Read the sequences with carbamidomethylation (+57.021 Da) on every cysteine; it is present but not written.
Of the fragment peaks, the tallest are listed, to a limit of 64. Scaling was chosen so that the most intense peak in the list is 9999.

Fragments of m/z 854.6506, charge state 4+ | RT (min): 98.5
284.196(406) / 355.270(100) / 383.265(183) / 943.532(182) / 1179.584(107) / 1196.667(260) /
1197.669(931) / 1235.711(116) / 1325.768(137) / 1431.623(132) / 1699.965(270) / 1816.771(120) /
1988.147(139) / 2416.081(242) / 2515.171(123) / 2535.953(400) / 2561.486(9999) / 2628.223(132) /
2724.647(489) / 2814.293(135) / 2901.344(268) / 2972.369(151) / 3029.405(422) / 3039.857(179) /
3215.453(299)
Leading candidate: TVWGASGELVCTKPIPCQPTHFWNDENGSK
Estimated probability: 0.90
Modified residues: only the fixed ones; Elemental formula: C150H223N41O47S2; Matched intensity: 13%; Backbone bonds with an ion: 10 of 29; Protein: Acetoacetyl-CoA synthetase (Aacs, Q9JMI1); Protein positions: 477-506; Measured neutral mass: 3414.573 Da; Order not shown by the fragments: T1-V2, G7-E8, C11-I15, P16-Q18, P19-K30
Fragment matches: 1431.623 -> y12, 1816.771 -> y15, 2416.081 -> y20, 2515.171 -> y21, 2628.223 -> y22, 2814.293 -> y24, 2901.344 -> y25, 2972.369 -> y26, 3029.405 -> y27, 3215.453 -> y28

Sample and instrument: The sample derives from Rattus norvegicus. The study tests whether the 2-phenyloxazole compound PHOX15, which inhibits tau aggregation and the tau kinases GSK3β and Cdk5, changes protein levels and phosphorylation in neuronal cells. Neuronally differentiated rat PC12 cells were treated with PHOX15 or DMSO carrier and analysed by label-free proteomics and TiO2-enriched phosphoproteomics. The digestion used trypsin. These spectra were measured on Q Exactive.